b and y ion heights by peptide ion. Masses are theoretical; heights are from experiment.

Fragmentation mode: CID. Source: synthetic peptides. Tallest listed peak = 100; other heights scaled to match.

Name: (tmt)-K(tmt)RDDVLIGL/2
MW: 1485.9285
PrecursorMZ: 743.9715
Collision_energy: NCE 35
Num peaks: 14
302.207 1 y3
487.295 100 b4++
514.360 16 y5
536.829 20 b5++
587.428 4 b1
593.371 39 b6++
629.387 6 y6
649.913 78 b7++
678.424 43 b8++
858.556 6 b3
900.515 2 y8
973.583 5 b4
1072.651 2 b5
1185.736 3 b6

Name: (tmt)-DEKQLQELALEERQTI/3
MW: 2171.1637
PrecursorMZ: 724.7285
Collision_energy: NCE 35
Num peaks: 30
233.150 5 y2
345.197 15 b1
422.242 3 b5++
474.240 3 b2
486.272 8 b6++
517.309 10 y4
536.803 5 y9++
550.793 15 b7++
601.325 3 y10++
602.335 10 b3
607.335 26 b8++
642.854 59 b9++
646.352 31 y5
665.354 5 y11++
699.396 56 b10++
730.393 5 b4
763.917 36 b11++
775.394 26 y6
785.925 5 y13++
828.438 28 b12++
843.477 13 b5
888.479 26 y7
906.489 62 b13++
914.494 28 y15++
959.516 15 y8
970.518 100 b14++
971.536 33 b6
1021.042 33 b15++
1072.600 5 y9
1201.642 3 y10

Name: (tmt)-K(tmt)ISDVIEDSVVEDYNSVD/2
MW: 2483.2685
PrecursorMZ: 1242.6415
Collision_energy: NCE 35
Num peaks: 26
587.428 7 b1
700.512 6 b2
723.416 20 b9++
772.950 19 b10++
787.544 2 b3
822.485 27 b11++
841.321 2 y7
887.006 29 b12++
902.571 41 b4
940.389 3 y8
944.519 100 b13++
1001.640 16 b5
1026.051 28 b14++
1083.073 52 b15++
1114.724 23 b6
1126.490 21 y10
1176.123 21 b17++
1243.766 4 b7
1358.793 48 b8
1370.559 1 y12
1445.825 8 b9
1483.643 1 y13
1544.894 20 b10
1643.962 25 b11
1773.005 9 b12
1888.031 6 b13

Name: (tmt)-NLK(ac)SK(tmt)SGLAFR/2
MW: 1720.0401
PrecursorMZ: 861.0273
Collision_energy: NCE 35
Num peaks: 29
322.187 5 y2
344.213 31 b1
393.224 9 y3
457.297 22 b2
504.314 2 y7++
506.309 4 y4
536.350 8 b5++
547.830 7 y8++
563.330 24 y5
579.866 7 b6++
608.377 18 b7++
627.403 41 b3
632.882 10 y9++
650.362 37 y6
664.919 34 b8++
689.424 31 y10++
700.437 44 b9++
714.435 13 b4
773.971 100 b10++
1007.620 21 y7
1071.693 22 b5
1094.652 49 y8
1158.725 12 b6
1215.746 8 b7
1264.757 36 y9
1328.830 14 b8
1377.842 33 y10
1399.867 15 b9
1546.936 45 b10